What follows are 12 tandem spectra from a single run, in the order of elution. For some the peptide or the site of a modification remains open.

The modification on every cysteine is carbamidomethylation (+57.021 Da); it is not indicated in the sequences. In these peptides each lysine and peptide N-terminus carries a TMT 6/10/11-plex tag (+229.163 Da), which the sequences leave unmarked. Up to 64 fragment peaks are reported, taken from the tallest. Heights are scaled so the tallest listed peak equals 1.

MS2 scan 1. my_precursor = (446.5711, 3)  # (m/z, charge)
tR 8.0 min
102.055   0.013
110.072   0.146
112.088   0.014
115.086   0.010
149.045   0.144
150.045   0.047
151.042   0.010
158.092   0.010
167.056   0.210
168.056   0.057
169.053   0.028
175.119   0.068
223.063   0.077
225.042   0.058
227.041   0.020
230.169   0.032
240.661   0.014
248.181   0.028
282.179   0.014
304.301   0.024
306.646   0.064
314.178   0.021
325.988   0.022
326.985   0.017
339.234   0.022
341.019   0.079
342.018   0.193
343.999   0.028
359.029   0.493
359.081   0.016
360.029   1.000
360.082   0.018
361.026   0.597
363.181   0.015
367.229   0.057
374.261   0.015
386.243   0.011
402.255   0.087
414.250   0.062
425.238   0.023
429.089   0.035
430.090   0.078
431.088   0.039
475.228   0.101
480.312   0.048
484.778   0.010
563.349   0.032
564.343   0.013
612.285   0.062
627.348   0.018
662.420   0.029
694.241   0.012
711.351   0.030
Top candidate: HLM(+15.99)VHGNER [75%]
Labelled peaks: 102.055 = imm(E); 110.072 = imm(H); 112.088 = imm(R-NH3); 158.092 = y1-NH3; 175.119 = y1; 230.169 = cleaved tag; 240.661 = b2++; 306.646 = y5++; 314.178 = b3++; 339.234 = a1; 367.229 = b1; 425.238 = p-CH4SO+++; 475.228 = y4; 480.312 = b2; 563.349 = b3-CH4SO; 612.285 = y5; 627.348 = b3; 662.420 = b4-CH4SO; 711.351 = y6

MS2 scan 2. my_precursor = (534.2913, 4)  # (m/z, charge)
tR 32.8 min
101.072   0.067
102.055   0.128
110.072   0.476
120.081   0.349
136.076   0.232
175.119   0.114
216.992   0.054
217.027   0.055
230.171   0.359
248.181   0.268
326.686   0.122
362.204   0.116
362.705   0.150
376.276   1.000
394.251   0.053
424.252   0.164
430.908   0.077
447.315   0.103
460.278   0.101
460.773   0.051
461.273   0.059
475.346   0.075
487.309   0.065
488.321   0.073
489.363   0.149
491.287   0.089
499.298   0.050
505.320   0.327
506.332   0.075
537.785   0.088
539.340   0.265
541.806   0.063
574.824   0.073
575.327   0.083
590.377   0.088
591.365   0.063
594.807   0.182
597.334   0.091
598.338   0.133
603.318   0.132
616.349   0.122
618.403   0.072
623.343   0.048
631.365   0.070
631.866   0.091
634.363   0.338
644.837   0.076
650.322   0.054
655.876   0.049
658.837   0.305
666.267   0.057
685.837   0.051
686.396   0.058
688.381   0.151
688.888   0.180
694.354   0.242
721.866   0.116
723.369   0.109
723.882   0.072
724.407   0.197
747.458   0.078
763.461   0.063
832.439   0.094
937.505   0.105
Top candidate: MVYNSLHNQAIEEK [99%]
PTMs: only the fixed ones | Calculated mass: 2133.1294 Da | Bonds covered: 10 of 13 | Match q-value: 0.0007 | Taxon: Rattus norvegicus | Stretches of unproven order: M1-V2, N4-L6
Labelled peaks: 101.072 = imm(Q); 102.055 = imm(E); 110.072 = imm(H); 136.076 = imm(Y); 230.171 = cleaved tag; 376.276 = y1; 460.278 = b2; 487.309 = y2-H2O; 505.320 = y2; 537.785 = b7++; 594.807 = b8++; 616.349 = y3-H2O; 623.343 = b3; 634.363 = y3; 650.322 = b9-NH3++; 658.837 = b9++; 685.837 = b10-NH3++; 694.354 = b10++; 937.505 = b6

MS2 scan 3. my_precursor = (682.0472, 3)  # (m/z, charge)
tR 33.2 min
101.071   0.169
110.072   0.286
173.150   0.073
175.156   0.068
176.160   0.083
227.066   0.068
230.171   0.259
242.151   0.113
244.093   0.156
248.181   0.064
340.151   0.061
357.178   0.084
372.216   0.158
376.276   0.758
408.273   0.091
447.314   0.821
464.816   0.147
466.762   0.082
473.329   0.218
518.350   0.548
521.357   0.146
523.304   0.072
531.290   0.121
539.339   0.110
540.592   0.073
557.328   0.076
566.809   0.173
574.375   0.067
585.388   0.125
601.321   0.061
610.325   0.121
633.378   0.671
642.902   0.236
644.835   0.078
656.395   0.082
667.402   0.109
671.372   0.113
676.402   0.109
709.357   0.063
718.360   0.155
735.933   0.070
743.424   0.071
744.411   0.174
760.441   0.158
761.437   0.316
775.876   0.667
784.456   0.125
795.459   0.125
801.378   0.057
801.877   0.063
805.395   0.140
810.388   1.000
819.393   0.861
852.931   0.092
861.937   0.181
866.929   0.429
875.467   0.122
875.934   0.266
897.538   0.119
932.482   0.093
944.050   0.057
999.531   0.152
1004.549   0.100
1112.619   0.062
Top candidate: NLAQLN(+0.98)DIHQQYK [85%]
PTMs: deamidation on N6 | Calculated mass: 2043.1155 Da | Bonds covered: 7 of 12 | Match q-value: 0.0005 | Stretches of unproven order: N1-Q4, L5-D7
Labelled peaks: 101.071 = imm(Q); 110.072 = imm(H); 230.171 = cleaved tag; 376.276 = y1; 466.762 = y5++; 523.304 = y6++; 539.339 = y2; 656.395 = b4; 667.402 = y3; 795.459 = y4; 999.531 = b7; 1112.619 = b8

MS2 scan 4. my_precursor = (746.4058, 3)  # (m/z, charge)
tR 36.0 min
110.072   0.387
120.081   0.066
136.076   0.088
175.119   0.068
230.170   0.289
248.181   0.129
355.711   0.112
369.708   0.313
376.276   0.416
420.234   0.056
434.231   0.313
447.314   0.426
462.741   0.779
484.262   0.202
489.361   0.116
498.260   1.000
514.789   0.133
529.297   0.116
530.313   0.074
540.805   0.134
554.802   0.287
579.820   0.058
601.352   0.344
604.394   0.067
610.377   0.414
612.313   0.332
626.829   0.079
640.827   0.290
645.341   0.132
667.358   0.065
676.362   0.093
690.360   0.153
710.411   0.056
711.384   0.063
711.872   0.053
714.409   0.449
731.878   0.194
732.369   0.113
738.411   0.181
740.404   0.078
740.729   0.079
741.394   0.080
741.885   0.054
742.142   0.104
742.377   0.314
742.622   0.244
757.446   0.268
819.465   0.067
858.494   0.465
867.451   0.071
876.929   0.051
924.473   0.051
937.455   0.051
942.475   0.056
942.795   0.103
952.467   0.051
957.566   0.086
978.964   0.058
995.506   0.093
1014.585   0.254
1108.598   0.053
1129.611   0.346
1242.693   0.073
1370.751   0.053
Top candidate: AQTAHEGALN(+0.98)GVTFYAK [99%]
PTMs: deamidation on N10 | Calculated mass: 2236.1894 Da | Bonds covered: 14 of 16 | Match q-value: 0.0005 | Taxon: Rattus norvegicus | Stretches of unproven order: A1-T3
Labelled peaks: 110.072 = imm(H); 120.081 = imm(F); 136.076 = imm(Y); 230.170 = cleaved tag; 369.708 = b5++; 376.276 = y1; 434.231 = b6++; 447.314 = y2; 462.741 = b7++; 498.260 = b8++; 530.313 = b3; 554.802 = b9++; 601.352 = b4; 610.377 = y3; 612.313 = b10++; 640.827 = b11++; 690.360 = b12++; 710.411 = a5; 731.878 = b13-H2O++; 732.369 = b13-NH3++; 738.411 = b5; 740.404 = p-H2O+++; 740.729 = p-NH3+++; 741.394 = y12-H2O++; 741.885 = y12-NH3++; 757.446 = y4; 858.494 = y5; 867.451 = b6; 924.473 = b7; 957.566 = y6; 995.506 = b8; 1014.585 = y7; 1108.598 = b9; 1129.611 = y8; 1242.693 = y9; 1370.751 = y11

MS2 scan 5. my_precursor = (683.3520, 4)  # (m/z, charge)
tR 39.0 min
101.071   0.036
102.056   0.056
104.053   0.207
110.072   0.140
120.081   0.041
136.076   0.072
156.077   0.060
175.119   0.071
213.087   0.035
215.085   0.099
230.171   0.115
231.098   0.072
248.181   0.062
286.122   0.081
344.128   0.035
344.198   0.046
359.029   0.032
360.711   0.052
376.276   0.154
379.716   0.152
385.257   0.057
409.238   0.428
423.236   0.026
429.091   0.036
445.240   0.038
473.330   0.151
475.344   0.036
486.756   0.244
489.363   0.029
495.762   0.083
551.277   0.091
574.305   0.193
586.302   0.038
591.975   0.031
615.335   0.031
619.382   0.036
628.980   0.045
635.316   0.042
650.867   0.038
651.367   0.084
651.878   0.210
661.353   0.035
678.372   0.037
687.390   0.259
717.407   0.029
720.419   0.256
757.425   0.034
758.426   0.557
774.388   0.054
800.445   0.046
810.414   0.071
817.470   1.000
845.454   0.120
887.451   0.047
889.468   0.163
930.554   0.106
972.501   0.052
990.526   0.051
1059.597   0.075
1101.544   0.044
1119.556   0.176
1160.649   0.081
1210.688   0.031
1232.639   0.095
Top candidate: KPTEDMCLADHQPLPDFTR isolated at M+1 [40%]
Labelled peaks: 101.071 = imm(Q); 102.056 = imm(E); 104.053 = imm(M); 110.072 = imm(H); 120.081 = imm(F); 175.119 = y1; 230.171 = cleaved tag; 423.236 = y3; 586.302 = b11+++; 628.980 = b12+++; 635.316 = y5; 810.414 = b10++; 845.454 = y7; 1160.649 = b6

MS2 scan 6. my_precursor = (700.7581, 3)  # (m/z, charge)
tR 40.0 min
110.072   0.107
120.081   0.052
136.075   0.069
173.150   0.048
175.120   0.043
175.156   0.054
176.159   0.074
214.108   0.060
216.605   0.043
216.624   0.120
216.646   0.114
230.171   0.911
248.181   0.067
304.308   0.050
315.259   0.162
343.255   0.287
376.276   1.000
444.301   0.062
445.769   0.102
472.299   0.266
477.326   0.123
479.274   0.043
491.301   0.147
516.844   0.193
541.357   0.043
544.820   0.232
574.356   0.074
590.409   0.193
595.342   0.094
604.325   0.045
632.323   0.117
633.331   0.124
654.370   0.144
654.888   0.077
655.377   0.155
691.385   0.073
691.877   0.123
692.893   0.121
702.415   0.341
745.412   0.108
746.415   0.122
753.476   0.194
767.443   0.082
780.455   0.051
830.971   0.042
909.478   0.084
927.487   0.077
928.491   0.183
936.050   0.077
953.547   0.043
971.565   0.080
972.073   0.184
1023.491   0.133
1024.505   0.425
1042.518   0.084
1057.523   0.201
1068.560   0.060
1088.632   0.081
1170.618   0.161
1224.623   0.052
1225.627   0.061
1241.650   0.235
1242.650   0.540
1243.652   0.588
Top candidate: PLTSPLDDAEVKK [50%]
Labelled peaks: 230.171 = cleaved tag; 376.276 = y1; 516.844 = y5++; 541.357 = b3; 574.356 = y6++; 780.455 = y10++; 830.971 = y11++; 953.547 = b7; 1068.560 = b8

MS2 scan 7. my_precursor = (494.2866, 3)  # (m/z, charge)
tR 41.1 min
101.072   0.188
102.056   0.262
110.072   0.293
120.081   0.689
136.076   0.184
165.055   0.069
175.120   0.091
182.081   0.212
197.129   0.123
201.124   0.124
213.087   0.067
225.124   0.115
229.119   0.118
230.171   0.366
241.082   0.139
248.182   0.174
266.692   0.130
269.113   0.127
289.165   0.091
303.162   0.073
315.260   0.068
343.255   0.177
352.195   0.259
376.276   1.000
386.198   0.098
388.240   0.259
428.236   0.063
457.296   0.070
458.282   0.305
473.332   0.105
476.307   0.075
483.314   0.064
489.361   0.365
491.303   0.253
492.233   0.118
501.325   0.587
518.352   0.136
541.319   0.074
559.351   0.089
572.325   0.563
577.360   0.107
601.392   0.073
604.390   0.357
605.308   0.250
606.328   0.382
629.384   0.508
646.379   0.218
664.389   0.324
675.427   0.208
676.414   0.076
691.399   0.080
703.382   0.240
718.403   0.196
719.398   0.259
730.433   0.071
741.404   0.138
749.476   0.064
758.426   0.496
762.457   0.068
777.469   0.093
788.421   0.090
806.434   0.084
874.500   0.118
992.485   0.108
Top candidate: IN(+0.98)NFSADIK [70%] or INN(+0.98)FSADIK [30%]
The peaks do not settle the modification site.
Taxon: Rattus norvegicus
Labelled peaks under the best match: 120.081 = imm(F); 230.171 = cleaved tag; 315.260 = a1; 343.255 = b1; 376.276 = y1; 458.282 = b2; 489.361 = y2; 572.325 = b3; 604.390 = y3; 675.427 = y4; 691.399 = a4; 719.398 = b4; 762.457 = y5; 788.421 = b5-H2O; 806.434 = b5; 992.485 = b7

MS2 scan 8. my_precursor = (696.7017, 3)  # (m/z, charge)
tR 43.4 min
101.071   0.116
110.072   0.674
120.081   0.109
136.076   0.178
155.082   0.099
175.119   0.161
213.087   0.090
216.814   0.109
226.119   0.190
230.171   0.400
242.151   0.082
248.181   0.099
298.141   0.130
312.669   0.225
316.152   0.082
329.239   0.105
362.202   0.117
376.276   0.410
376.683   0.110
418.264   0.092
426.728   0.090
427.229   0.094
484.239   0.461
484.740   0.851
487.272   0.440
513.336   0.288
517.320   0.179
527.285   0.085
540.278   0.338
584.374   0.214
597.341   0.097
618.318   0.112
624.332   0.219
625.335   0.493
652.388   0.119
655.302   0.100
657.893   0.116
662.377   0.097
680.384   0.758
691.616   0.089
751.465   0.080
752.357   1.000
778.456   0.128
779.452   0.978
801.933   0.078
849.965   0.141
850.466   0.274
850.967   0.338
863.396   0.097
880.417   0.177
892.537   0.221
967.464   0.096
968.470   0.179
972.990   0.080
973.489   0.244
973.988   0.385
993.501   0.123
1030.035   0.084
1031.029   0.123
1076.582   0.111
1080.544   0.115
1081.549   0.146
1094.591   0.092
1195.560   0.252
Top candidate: VTSYVIN(+0.98)SLQPDTTYR isolated at M+1 [90%]
PTMs: deamidation on N7 | Calculated mass: 2086.0785 Da | Bonds covered: 12 of 15 | Taxon: Rattus norvegicus | Stretches of unproven order: T2-S3, T13-Y15
Labelled peaks: 101.071 = imm(Q); 136.076 = imm(Y); 175.119 = y1; 230.171 = cleaved tag; 298.141 = int. IN(+0.98)S-H2O; 316.152 = int. IN(+0.98)S; 329.239 = b1; 376.683 = y6++; 517.320 = b3; 540.278 = y4; 652.388 = a4; 655.302 = y5; 662.377 = b4-H2O; 680.384 = b4; 752.357 = y6; 779.452 = b5; 863.396 = y7-NH3; 880.417 = y7; 892.537 = b6; 993.501 = y8; 1076.582 = b8-H2O; 1080.544 = y9; 1081.549 = y9 isotope; 1094.591 = b8; 1195.560 = y10

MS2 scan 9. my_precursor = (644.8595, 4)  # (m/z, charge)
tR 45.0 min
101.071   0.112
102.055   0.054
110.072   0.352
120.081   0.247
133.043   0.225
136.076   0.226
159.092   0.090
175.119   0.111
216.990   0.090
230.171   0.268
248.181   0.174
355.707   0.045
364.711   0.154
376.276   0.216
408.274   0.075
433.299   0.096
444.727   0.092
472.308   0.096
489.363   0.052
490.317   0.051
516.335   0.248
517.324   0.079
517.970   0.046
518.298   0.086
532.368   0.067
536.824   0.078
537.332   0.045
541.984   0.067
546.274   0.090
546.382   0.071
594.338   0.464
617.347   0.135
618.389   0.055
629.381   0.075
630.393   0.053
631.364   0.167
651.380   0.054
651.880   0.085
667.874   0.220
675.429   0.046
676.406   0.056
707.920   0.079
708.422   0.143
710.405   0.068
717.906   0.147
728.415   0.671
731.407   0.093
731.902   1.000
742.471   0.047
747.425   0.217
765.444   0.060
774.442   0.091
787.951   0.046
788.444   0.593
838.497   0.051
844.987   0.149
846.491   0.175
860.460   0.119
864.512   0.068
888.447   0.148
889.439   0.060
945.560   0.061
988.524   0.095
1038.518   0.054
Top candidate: DLKQEDFQLLCPDGT(-18.01)K [85%]
PTMs: dehydration on T15 | Calculated mass: 2575.3925 Da | Bonds covered: 12 of 15 | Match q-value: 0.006 | Stretches of unproven order: D1-K3, G14-T15
Labelled peaks: 101.071 = imm(Q); 102.055 = imm(E); 120.081 = imm(F); 133.043 = imm(C(cam)); 230.171 = cleaved tag; 355.707 = y5-H2O++; 364.711 = y5++; 376.276 = y1; 408.274 = b3++; 444.727 = y6++; 472.308 = b4++; 516.335 = y3; 536.824 = b5++; 594.338 = b6++; 631.364 = y4; 667.874 = b7++; 710.405 = y5-H2O; 728.415 = y5; 731.902 = b8++; 788.444 = b9++; 844.987 = b10++; 888.447 = y6

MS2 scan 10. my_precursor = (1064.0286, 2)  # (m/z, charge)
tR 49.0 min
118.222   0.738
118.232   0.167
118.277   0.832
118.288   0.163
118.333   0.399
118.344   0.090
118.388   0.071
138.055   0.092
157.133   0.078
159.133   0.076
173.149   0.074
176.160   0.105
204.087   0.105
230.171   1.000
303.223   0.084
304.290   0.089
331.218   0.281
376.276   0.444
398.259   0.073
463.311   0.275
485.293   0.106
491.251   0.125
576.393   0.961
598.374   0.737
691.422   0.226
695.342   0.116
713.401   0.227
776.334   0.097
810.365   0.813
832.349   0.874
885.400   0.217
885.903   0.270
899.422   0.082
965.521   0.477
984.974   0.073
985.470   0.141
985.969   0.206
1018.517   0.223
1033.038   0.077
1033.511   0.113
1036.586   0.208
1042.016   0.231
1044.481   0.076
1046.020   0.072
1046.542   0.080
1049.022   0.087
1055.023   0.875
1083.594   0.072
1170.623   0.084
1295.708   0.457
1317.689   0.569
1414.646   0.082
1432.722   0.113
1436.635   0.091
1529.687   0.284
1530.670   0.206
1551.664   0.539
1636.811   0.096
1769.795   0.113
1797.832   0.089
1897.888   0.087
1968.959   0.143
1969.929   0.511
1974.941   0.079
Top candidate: TCGFDFSGALEDISK, carrying a sodium ion in place of a proton (+21.982 Da) at an undetermined site [90%]
Labelled peaks: 230.171 = cleaved tag; 303.223 = a1; 331.218 = b1; 376.276 = y1; 463.311 = y2; 491.251 = b2; 576.393 = y3; 691.422 = y4; 695.342 = b4; 810.365 = b5; 1044.481 = b7; 1055.023 = p-H2O++; 1083.594 = y8; 1170.623 = y9; 1317.689 = y10; 1432.722 = y11; 1436.635 = b11; 1551.664 = b12; 1636.811 = y13

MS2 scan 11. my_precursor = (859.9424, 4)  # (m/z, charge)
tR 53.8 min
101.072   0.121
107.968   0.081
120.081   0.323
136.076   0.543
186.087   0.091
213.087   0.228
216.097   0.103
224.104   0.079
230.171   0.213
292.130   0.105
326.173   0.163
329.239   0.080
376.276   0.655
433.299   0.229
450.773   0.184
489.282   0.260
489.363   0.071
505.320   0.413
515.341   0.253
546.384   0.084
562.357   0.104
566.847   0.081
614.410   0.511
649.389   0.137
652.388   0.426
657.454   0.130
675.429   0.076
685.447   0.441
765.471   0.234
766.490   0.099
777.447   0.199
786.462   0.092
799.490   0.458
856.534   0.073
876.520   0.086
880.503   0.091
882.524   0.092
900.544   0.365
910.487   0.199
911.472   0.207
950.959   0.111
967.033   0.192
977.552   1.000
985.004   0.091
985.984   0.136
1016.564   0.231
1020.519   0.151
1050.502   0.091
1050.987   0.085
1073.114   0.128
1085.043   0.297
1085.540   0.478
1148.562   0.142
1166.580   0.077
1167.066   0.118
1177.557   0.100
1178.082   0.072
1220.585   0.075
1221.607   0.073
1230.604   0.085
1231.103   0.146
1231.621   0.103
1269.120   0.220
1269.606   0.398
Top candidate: VSVVANTPSGPVEAFDFAEYQPDLFEK with a sodium ion in place of a proton (+21.982 Da); the site is not settled [90%]
Labelled peaks: 101.072 = imm(Q); 120.081 = imm(F); 136.076 = imm(Y); 186.087 = int. AN; 213.087 = int. PD; 216.097 = int. NT; 230.171 = cleaved tag; 292.130 = int. YQ; 326.173 = int. PVE; 329.239 = b1; 376.276 = y1; 489.282 = y6++; 505.320 = y2; 515.341 = b3; 614.410 = b4; 652.388 = y3; 657.454 = a5; 685.447 = b5; 765.471 = y4; 799.490 = b6; 880.503 = y5; 882.524 = b7-H2O; 900.544 = b7; 977.552 = y6; 985.984 = y14++; 1050.502 = y15++; 1148.562 = y17++; 1220.585 = y19++; 1269.120 = y20++

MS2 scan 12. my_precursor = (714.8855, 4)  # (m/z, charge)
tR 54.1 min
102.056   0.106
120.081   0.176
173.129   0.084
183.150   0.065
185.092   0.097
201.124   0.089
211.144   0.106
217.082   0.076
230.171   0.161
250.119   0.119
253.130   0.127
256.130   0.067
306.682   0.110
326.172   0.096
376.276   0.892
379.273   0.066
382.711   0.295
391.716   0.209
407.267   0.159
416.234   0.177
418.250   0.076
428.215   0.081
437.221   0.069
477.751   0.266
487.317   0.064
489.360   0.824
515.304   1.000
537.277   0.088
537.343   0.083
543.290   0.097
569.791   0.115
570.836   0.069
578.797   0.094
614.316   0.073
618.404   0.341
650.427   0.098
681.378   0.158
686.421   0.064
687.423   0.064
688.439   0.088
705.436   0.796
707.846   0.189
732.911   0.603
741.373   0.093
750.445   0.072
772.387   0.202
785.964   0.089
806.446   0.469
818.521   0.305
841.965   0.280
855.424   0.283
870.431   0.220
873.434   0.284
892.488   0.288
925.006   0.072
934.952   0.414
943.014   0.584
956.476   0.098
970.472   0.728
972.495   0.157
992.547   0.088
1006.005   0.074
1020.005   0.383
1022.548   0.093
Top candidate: GEVPCTVTTAFPLDEAVLSELK plus a sodium ion in place of a proton (+21.982 Da), site not determined [90%]
Labelled peaks: 102.056 = imm(E); 120.081 = imm(F); 173.129 = int. TV-CO; 183.150 = int. PL-CO; 201.124 = int. TV; 211.144 = int. PL; 217.082 = int. SE; 230.171 = cleaved tag; 326.172 = int. EVP; 376.276 = y1; 416.234 = b2; 489.360 = y2; 515.304 = b3; 618.404 = y3; 687.423 = y4-H2O; 705.436 = y4; 732.911 = y11++; 772.387 = b5; 806.446 = y12++; 818.521 = y5; 841.965 = y13++; 855.424 = b6-H2O; 873.434 = b6; 892.488 = y14++; 943.014 = y15++; 972.495 = b7; 992.547 = y16++

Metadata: This sample is of Rattus norvegicus origin. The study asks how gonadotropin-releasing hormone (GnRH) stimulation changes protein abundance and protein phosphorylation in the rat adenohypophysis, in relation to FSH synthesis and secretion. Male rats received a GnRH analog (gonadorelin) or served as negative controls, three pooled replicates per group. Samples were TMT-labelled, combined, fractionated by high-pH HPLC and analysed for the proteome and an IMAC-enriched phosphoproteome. Cleavage enzyme: trypsin. Recorded with HCD fragmentation (instrument: Q Exactive HF).